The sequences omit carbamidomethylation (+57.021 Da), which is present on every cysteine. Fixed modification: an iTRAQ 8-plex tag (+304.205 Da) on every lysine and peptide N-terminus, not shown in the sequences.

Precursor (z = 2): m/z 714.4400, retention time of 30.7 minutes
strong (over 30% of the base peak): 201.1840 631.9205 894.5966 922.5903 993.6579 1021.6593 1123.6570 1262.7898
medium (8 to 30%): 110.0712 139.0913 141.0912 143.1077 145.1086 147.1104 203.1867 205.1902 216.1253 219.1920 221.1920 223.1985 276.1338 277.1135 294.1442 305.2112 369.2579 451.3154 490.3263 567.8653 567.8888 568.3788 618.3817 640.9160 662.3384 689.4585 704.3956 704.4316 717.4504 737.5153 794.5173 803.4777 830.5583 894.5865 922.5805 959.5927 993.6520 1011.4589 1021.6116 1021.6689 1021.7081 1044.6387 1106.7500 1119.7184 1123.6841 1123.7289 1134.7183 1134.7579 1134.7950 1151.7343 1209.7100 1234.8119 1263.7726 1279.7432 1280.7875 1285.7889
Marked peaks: 276.1338 = y2-H2O; 277.1135 = y2-NH3; 294.1442 = y2; 305.2112 = cleaved tag; 567.8653 = b5++; 737.5153 = b1; 894.5966 = a3; 922.5903 = b3; 993.6579 = a4; 1021.6593 = b4; 1106.7500 = a5; 1134.7579 = b5; 1234.8119 = a6; 1262.7898 = b6
Proposed sequence: KGQVIQF (strong)
PTMs: only the fixed ones; Calculated monoisotopic mass: 1426.8758 Da; Error: -7.2 ppm; Share of listed intensity explained: 41%; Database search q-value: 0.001; Protein match: 60S ribosomal protein L36a (RPL36AL, A0ABI7Y846); Species: Felis catus; Observed mass: 1426.865 Da; Stretches of unproven order: G2-Q3

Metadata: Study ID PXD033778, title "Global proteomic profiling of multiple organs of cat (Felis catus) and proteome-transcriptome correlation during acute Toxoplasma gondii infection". Biological source: Felis catus. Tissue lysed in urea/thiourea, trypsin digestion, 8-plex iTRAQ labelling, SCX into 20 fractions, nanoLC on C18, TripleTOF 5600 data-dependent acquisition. The sample: time: 7 days post-infection. Protein cleavage by trypsin. Source instrument: TripleTOF 5600.